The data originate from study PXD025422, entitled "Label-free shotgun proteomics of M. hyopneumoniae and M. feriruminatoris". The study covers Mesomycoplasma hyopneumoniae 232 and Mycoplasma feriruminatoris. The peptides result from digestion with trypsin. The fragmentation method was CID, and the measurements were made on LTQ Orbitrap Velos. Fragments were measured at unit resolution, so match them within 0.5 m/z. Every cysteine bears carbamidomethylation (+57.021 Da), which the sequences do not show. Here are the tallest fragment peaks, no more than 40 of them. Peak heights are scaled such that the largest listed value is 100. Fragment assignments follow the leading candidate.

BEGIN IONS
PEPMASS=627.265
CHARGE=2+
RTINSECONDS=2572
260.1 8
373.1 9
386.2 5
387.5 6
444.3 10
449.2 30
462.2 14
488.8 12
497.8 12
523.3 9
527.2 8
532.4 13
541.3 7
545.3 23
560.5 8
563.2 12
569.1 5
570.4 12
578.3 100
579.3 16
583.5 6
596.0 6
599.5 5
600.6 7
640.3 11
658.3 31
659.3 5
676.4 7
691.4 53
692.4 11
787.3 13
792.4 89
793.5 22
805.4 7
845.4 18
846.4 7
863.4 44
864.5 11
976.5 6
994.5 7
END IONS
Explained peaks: y(3) at 449.2 | y(4) at 578.3 | y(5) at 691.4 | y(6) at 792.4 | y(7) at 863.4 | y(8) at 994.5 | y(8)^2 at 497.8 | y(9)^2 at 541.3 | b(3) at 260.1 | b(5) at 462.2 | b(6) at 563.2 | b(7) at 676.4 | b(8) at 805.4 | y(7)-18 at 845.4 | y(8)-18 at 976.5 | y(8)-18^2 at 488.8 | y(9)-18^2 at 532.4 | b(4)-18 at 373.1 | b(5)-18 at 444.3 | b(6)-18 at 545.3 | b(7)-18 at 658.3 | b(8)-18 at 787.3 | y(4) 13C at 579.3 | y(5) 13C at 692.4 | y(6) 13C at 793.5 | y(7) 13C at 864.5
Ranked matches: {"DGSMATIENCR": "confident"}
Formula: C47H80N16O20S2
Monoisotopic mass: 1252.5176 Da
Explained intensity: 85%
Bond coverage: 7 of 10
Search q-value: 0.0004
Protein match: Inositol 2-dehydrogenase (mhp150, Q601Q1)
Position in protein: 224-234
Residues the ladder does not order: D1-G2, N9-R11